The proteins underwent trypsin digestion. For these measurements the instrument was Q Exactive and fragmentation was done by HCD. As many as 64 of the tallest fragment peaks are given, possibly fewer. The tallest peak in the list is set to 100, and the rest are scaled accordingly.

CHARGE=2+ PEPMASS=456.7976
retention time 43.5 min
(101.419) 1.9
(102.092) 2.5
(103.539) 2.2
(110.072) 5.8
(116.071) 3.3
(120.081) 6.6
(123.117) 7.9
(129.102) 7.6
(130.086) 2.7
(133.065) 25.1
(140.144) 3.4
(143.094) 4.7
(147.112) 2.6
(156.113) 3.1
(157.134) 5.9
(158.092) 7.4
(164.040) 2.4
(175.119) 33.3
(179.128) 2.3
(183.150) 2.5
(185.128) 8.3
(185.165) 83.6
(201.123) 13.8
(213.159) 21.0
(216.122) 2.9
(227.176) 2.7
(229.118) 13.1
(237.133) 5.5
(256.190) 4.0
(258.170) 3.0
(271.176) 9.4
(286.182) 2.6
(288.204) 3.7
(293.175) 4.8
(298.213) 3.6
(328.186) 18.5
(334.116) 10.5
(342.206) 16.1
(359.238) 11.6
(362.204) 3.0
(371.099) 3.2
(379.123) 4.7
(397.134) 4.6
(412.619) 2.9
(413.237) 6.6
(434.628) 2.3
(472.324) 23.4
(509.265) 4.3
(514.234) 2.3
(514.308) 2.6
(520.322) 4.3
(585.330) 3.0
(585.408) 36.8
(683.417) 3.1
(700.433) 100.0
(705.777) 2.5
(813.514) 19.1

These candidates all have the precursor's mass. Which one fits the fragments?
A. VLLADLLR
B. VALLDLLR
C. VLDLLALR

C fits best.

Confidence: 99%
What each peak is: internal-LA-CO (157.134) | y1-NH3 (158.092) | y1 (175.119) | internal-LA (185.128) | a2 (185.165) | internal-LD-CO (201.123) | b2 (213.159) | internal-LL (227.176) | internal-LD (229.118) | y2-NH3 (271.176) | y2 (288.204) | internal-LLA (298.213) | b3 (328.186) | y6-NH3 2+ (342.206) | y3 (359.238) | internal-DLLA (413.237) | y4 (472.324) | y5 (585.408) | y6 (700.433) | y7 (813.514)